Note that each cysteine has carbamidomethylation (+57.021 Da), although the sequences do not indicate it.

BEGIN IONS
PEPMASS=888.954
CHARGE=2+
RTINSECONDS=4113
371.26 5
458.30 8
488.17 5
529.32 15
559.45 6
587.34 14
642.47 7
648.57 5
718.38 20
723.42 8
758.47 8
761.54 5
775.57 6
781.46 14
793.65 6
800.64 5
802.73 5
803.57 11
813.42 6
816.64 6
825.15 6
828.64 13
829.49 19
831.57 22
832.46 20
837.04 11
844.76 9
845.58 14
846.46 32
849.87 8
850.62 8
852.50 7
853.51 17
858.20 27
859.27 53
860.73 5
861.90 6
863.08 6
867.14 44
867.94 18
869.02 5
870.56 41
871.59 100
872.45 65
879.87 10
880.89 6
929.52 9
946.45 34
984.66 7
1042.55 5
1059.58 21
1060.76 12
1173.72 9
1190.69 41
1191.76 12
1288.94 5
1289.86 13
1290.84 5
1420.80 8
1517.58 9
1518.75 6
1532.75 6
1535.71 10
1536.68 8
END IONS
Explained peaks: 371.26 is y3-H2O, 488.17 is b4, 559.45 is a5, 587.34 is b5, 718.38 is y6 or b6, 813.42 is b7-H2O, 825.15 is y14++, 831.57 is b7, 832.46 is y7, 879.87 is parent-H2O++, 929.52 is y8-NH3, 946.45 is y8, 1059.58 is y9 or b9, 1173.72 is b10, 1190.69 is y10, 1191.76 is y10 isotope, 1289.86 is y11, 1290.84 is y11 isotope, 1420.80 is y12, 1535.71 is y13, 1536.68 is y13 isotope
Suggested sequence: KIDMVMINNNNTELK
Match probability: 99%
Alternatives: none found
Modified residues: none; Theoretical neutral mass: 1775.8910 Da; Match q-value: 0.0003; Species: Bacillus subtilis; Observed mass: 1775.893 Da

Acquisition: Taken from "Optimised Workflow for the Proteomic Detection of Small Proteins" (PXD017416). Source organism: Bacillus subtilis subsp. subtilis str. 168. Recorded for this sample: strain: 168 trp+; material: cells; extract: Lys-C digest; method: LTQ Orbitrap Elite, CID. The method of fragmentation was CID. Low-resolution MS/MS; allow 0.5 m/z on fragment masses.